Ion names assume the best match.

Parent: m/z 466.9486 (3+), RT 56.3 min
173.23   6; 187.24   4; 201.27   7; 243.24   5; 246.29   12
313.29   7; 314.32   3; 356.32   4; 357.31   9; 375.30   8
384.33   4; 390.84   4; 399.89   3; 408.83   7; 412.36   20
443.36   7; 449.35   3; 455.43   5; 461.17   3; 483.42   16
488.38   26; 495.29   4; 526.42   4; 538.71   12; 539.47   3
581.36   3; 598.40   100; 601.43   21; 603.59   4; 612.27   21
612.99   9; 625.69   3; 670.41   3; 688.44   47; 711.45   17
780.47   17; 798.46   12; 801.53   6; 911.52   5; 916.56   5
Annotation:
y2 +VK: 246.29
y3 +E: 375.30
y4 +I: 488.38
y5 +L: 601.43
y6 +S: 688.44
y7 +L: 801.53
y8 +D: 916.56
b3 +RGV: 313.29
b4 +V: 412.36
b5 +A: 483.42
b6 +D: 598.40
b7 +L: 711.45
b7 2+: 356.32
b8 +S: 798.46
b8 2+: 399.89
b9 +L: 911.52
y3-H2O: 357.31
y12-H2O 2+: 612.99
b6-NH3: 581.36
b8-H2O: 780.47
b8-H2O 2+: 390.84
a4: 384.33
Sequence: RGVVADLSLIEVK, probability 99%
PTMs: none; Theoretical neutral mass: 1397.8242 Da; Precursor mass error: -0.2 ppm; Backbone bonds with an ion: 9 of 12; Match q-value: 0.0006; Organism: Pogona vitticeps; Precursor neutral mass: 1397.824 Da; Residues whose order the peaks leave open: R1-V3, V12-K13

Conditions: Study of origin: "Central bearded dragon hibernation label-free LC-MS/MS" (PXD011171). The analysed material came from Pogona vitticeps. Enzymatic digestion was performed using trypsin. The instrument used was Orbitrap Fusion Lumos. Fragment tolerance: 0.5 m/z.